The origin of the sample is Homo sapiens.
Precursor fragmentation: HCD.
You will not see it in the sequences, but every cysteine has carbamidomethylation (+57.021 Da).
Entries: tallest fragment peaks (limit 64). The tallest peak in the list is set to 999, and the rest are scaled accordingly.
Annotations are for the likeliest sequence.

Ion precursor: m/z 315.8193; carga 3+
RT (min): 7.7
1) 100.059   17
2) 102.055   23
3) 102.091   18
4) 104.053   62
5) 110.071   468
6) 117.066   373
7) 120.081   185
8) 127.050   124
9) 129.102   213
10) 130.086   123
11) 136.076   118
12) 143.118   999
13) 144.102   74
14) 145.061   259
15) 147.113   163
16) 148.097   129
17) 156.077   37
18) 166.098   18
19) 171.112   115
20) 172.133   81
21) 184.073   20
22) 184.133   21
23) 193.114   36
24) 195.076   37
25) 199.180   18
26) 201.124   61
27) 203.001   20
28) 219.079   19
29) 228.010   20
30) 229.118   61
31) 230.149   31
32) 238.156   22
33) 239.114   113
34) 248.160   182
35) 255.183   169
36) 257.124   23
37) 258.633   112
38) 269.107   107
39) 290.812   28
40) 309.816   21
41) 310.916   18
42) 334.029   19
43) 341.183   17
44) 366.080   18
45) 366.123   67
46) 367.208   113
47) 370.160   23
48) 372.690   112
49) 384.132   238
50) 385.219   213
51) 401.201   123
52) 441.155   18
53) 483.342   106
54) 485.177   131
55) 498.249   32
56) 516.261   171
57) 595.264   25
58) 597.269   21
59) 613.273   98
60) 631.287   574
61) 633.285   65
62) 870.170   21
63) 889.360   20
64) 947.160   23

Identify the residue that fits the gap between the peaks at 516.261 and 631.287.
The interval measures 115.026 and matches aspartate (D), residue mass 115.027.

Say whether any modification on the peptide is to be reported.
The answer is no.

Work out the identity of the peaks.
143.118 (internal GL-CO); 631.287 (y5); 110.071 (imm(H)); 117.066 (a2); 145.061 (b2); 384.132 (internal DMH); 385.219 (y3); 129.102 (y1-H2O); 248.160 (y2); 516.261 (y4); 147.113 (y1); 127.050 (b2-H2O); 130.086 (y1-NH3); 401.201 (y7++); 171.112 (internal GL); 239.114 (internal HT); 367.208 (y3-H2O); 372.690 (y6++); 258.633 (y4++); 269.107 (internal MH); 613.273 (y5-H2O); 104.053 (imm(M)); 201.124 (internal LD-CO); 229.118 (internal LD); 193.114 (y3++); 498.249 (y4-H2O); 230.149 (y2-H2O); 309.816 (prec-H2O+++); 184.073 (b3-H2O)

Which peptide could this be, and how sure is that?
GSGLDMHTK
Estimated probability: 0.99

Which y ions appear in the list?
y1, y2, y3, y4, y5, y6 and y7.